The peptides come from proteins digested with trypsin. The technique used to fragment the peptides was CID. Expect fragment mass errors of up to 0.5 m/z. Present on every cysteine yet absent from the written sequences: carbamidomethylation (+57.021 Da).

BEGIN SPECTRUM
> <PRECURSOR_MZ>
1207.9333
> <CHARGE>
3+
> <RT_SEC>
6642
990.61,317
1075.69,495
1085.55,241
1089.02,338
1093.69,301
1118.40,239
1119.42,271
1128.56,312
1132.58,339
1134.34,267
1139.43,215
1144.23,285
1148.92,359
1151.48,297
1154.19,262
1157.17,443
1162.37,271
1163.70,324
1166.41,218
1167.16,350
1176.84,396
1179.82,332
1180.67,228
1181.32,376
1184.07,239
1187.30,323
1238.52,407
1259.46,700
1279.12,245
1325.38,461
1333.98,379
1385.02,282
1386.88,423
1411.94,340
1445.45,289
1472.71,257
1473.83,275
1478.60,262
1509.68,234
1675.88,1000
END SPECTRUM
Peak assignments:
1075.69: y18^2
1157.17: y19^2
1478.60: y26^2
1139.43: b11
1238.52: b12
1472.71: b14
1675.88: b30^2
1085.55: b20-18^2
1473.83: b14 iso1
Best match: DLILLVNDTAAVAYDPMENECYLTALAEQIPR, toss-up
Measured neutral mass: 3620.778 Da